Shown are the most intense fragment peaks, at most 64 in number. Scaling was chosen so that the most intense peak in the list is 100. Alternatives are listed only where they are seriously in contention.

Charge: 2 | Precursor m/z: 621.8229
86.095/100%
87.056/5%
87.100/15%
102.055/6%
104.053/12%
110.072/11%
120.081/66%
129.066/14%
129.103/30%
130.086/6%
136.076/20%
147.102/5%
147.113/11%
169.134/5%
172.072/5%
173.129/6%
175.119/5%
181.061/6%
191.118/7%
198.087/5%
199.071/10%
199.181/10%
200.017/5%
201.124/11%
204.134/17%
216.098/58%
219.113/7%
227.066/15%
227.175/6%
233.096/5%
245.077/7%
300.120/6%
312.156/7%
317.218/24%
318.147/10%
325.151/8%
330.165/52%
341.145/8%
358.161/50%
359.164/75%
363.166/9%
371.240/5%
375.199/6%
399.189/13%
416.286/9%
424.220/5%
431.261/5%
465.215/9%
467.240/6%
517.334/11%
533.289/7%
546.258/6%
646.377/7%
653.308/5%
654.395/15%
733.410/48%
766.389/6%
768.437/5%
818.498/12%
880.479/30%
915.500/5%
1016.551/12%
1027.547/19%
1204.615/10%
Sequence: TNFFSETVLGK
Probability correct: 0.99
Runners-up: n/a
PTMs: none | Molecular formula: C57H87N13O18 | Calculated monoisotopic mass: 1241.6292 Da | Error: +1.6 ppm | Intensity explained: 55% | Backbone bonds with an ion: 9 of 10 | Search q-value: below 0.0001 | Neutral mass: 1241.631 Da
Peaks accounted for:
86.095/100% = L/I immonium
87.056/5% = N immonium
87.100/15% = n/a
102.055/6% = E immonium
104.053/12% = n/a
110.072/11% = n/a
120.081/66% = F immonium
129.066/14% = n/a
129.103/30% = y1-H2O+
130.086/6% = y1-NH3+
136.076/20% = n/a
147.102/5% = n/a
147.113/11% = y1+
169.134/5% = n/a
172.072/5% = n/a
173.129/6% = int TV-CO
175.119/5% = n/a
181.061/6% = n/a
191.118/7% = n/a
198.087/5% = b2-H2O+
199.071/10% = b2-NH3+
199.181/10% = n/a
200.017/5% = n/a
201.124/11% = int TV
204.134/17% = y2+
216.098/58% = b2+
219.113/7% = n/a
227.066/15% = n/a
227.175/6% = n/a
233.096/5% = n/a
245.077/7% = n/a
300.120/6% = n/a
312.156/7% = int ETV-H2O
317.218/24% = y3+
318.147/10% = n/a
325.151/8% = n/a
330.165/52% = int ETV
341.145/8% = n/a
358.161/50% = n/a
359.164/75% = n/a
363.166/9% = b3+
371.240/5% = n/a
375.199/6% = n/a
399.189/13% = n/a
416.286/9% = y4+
424.220/5% = n/a
431.261/5% = n/a
465.215/9% = n/a
467.240/6% = n/a
517.334/11% = y5+
533.289/7% = n/a
546.258/6% = n/a
646.377/7% = y6+
653.308/5% = n/a
654.395/15% = n/a
733.410/48% = y7+
766.389/6% = n/a
768.437/5% = n/a
818.498/12% = n/a
880.479/30% = y8+
915.500/5% = n/a
1016.551/12% = n/a
1027.547/19% = y9+
1204.615/10% = n/a

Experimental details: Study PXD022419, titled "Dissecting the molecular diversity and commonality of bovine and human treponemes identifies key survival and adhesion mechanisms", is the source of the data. Digestion of the proteins employed trypsin. The instrument was Q Exactive.